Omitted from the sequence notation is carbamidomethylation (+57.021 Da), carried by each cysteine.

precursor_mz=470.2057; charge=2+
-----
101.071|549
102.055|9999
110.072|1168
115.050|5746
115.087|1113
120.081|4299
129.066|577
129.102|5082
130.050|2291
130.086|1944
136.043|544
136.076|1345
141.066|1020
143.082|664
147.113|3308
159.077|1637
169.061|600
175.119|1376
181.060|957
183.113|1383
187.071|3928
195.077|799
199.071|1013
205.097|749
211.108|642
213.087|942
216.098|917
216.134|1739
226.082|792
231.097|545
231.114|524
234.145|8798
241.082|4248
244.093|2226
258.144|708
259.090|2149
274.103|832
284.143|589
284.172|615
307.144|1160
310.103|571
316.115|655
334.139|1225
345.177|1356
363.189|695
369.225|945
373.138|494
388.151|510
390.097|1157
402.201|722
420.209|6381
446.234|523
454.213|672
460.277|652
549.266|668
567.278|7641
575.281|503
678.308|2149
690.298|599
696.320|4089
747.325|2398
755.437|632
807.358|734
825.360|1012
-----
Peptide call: GGEEFGESK (very strong, 99%)
Molecular formula: C39H58N10O17
Calculated mass: 938.3981 Da
Error: -1.4 ppm
Explained intensity: 70%
Measured neutral mass: 938.397 Da
Annotation: 147.11 = y1 | 234.15 = y2 | 363.19 = y3 | 420.21 = y4 | 567.28 = y5 | 284.14 = y5 2+ | 696.32 = y6 | 825.36 = y7 | 115.05 = b2 | 244.09 = b3 | 373.14 = b4 | 129.10 = y1-H2O | 130.09 = y1-NH3 | 216.13 = y2-H2O | 345.18 = y3-H2O | 402.20 = y4-H2O | 549.27 = y5-H2O | 678.31 = y6-H2O | 807.36 = y7-H2O | 226.08 = b3-H2O | 216.10 = a3 | 159.08 = GE-CO internal | 169.06 = GE-H2O internal | 187.07 = GE internal | 205.10 = FG internal | 274.10 = GES internal | 316.12 = GEE internal | 334.14 = EFG internal | 102.06 = immonium E | 120.08 = immonium F

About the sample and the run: Sample species: Homo sapiens. Experimental condition: strain: VCaP; material: prostate cancer cell line. Proteins were cut into peptides with trypsin. The instrument was Q Exactive Plus, and the fragmentation method was HCD.